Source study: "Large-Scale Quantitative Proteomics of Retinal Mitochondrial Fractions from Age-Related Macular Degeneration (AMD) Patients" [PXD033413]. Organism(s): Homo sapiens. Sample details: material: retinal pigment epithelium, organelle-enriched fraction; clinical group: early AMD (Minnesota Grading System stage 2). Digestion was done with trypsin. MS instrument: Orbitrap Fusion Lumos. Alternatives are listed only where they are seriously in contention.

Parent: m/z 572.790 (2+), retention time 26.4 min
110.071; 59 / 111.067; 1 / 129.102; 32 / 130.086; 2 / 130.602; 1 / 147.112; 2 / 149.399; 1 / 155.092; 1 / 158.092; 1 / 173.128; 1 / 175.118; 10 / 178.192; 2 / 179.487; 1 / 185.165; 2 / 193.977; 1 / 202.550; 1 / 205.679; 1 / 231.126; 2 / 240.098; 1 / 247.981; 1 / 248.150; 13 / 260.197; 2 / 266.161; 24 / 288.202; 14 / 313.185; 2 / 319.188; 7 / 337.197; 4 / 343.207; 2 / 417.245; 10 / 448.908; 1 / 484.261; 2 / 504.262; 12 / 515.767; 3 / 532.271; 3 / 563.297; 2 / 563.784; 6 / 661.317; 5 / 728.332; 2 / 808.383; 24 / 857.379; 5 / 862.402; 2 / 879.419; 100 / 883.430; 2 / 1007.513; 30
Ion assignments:
175.118: y1 +R
288.202: y2 +L
417.245: y3 +E
532.271: y4 +D
661.317: y5 +E
808.383: y6 +F
879.419: y7 +A
1007.513: y8 +K
504.262: y8²⁺
266.161: b2 +HK
337.197: b3 +A
484.261: b4 +F
728.332: b6 +ED
857.379: b7 +E
158.092: y1-NH3
862.402: y7-NH3
248.150: b2-H2O
319.188: b3-H2O
563.784: parent-H2O²⁺
110.071: imm. H
Candidate sequences:
#1 HKAFEDELR, probability 99%
Monoisotopic mass: 1143.5673 Da; Intensity explained: 82%; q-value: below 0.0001; From protein: Spectrin beta chain, erythrocytic (SPTB, P11277); Position in protein: 679-687; Organism: Homo sapiens; Measured neutral mass: 1143.565 Da; Stretches of unproven order: none